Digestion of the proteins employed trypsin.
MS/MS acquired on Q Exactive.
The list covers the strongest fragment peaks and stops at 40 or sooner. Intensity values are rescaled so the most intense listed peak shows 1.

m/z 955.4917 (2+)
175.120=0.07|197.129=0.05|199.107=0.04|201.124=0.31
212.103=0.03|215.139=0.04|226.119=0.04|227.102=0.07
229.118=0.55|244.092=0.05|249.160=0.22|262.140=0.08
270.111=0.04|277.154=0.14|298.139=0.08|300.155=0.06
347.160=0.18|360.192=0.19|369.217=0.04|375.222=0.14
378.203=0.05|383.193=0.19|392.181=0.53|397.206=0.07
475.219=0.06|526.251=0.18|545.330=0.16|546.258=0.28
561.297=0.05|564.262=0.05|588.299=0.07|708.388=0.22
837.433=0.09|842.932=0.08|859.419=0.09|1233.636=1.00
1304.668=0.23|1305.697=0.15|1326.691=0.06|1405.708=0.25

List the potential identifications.
1) DLYLTAPEAVEYGLIDK 99%

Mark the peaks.
1233.636 y11
229.118 b2
392.181 b3
201.124 a2
1405.708 y13
1304.668 y12
249.160 int LY-28
708.388 y6
360.192 int YLT-18
526.251 int PEAVE
545.330 y5
277.154 int LY
375.222 y3
837.433 y7
262.140 y2
298.139 int APE
397.206 int PEAV
227.102 int PE
588.299 b5-18
300.155 int EAV
378.203 int YLT
197.129 int LT-18
199.107 int PE-28
215.139 int LT

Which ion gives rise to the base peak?
The peak at m/z 1233.636 is the ion y11, which here means the last 11 residues (PEAVEYGLIDK), charge 1+.

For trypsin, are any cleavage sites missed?
Zero missed sites.

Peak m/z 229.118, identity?
The ion at m/z 229.118 is b2, corresponding to the first 2 residues (DL), charge 1+.

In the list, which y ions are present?
y2, y3, y5, y6, y7, y11, y12 and y13.